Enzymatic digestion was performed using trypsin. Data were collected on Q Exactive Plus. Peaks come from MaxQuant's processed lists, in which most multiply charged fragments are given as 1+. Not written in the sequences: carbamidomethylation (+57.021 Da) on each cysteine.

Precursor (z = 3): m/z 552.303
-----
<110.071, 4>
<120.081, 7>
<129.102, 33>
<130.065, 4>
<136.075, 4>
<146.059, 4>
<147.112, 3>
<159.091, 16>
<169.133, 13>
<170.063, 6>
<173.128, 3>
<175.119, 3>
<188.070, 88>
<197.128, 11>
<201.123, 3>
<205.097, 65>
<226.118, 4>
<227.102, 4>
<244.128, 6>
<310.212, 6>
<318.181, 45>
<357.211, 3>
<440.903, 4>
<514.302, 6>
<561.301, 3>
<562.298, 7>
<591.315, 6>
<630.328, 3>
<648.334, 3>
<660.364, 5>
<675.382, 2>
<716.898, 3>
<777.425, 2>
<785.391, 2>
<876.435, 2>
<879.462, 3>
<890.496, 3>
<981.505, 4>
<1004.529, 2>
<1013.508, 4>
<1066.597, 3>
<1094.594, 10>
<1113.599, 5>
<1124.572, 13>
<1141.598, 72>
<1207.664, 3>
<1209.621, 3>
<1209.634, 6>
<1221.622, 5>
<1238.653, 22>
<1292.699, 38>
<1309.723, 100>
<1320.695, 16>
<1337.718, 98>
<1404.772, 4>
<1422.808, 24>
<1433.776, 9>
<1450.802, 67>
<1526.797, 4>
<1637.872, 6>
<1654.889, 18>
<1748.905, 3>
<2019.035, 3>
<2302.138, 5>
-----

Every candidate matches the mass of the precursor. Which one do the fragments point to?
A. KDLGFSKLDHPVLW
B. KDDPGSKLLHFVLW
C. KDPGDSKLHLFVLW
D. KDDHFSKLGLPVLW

Pick A, KDLGFSKLDHPVLW.

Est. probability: 99%
Explained peaks:
  205.097 y1
  318.181 y2
  514.302 y4
  879.462 y7
  1094.594 y9
  1526.797 y13
  244.128 b2
  357.211 b3
  561.301 b5
  648.334 b6
  1004.529 b9
  1141.598 b10
  1238.653 b11
  1337.718 b12
  1450.802 b13
  226.118 b2-H2O
  227.102 b2-NH3
  630.328 b6-H2O
  1124.572 b10-NH3
  562.298 b10-H2O++
  1221.622 b11-NH3
  1320.695 b12-NH3
  660.364 b12-H2O++
  1433.776 b13-NH3
  716.898 b13-H2O++
  1113.599 a10
  1309.723 a12
  1422.808 a13
  1654.889 precursor
  169.133 PV-CO internal
  197.128 PV internal
  310.212 PVL internal
  110.071 imm H
  120.081 imm F
  159.091 imm W